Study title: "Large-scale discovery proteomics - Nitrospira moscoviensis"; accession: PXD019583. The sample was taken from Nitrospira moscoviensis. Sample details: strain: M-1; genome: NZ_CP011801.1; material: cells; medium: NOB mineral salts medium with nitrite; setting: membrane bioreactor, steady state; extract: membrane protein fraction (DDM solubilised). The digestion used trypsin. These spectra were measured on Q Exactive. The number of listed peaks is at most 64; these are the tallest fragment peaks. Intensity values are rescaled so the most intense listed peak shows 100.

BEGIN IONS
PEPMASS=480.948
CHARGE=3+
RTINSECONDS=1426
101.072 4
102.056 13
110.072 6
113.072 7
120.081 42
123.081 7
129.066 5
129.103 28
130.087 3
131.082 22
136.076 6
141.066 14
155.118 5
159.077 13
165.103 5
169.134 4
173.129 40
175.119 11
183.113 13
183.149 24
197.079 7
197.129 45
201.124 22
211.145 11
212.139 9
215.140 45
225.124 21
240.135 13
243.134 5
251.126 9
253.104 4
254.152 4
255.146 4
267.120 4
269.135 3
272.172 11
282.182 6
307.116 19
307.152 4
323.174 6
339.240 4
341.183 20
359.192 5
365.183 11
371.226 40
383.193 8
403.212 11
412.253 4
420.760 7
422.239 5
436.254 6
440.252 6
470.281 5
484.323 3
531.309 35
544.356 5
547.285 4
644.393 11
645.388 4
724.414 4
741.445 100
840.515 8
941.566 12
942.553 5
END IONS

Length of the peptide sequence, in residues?
Number of residues: 13.

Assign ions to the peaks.
a1 (102.06), internal GT-CO (131.08), internal GT-H2O (141.07), internal GT (159.08), internal VP-CO (169.13), internal TV-CO (173.13), y1 (175.12), internal TV-H2O (183.11), internal PI-CO (183.15), internal VP (197.13), internal TV (201.12), internal PI (211.15), a2 (215.14), b2-H2O (225.12), b2 (243.13), y2-NH3 (255.15), y2 (272.17), internal PIK (339.24), internal GTVT (359.19), y6++ (371.23), b4-H2O (383.19), y3 (403.21), y7++ (420.76), internal PIKM (470.28), y4 (531.31), y5 (644.39), y6-NH3 (724.41), y6 (741.45), y7 (840.52), y8 (941.57)

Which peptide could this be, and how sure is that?
ELGTVTVPIKMPR
Reliability: almost certain, 99%

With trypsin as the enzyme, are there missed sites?
Uncut after K10; total 1.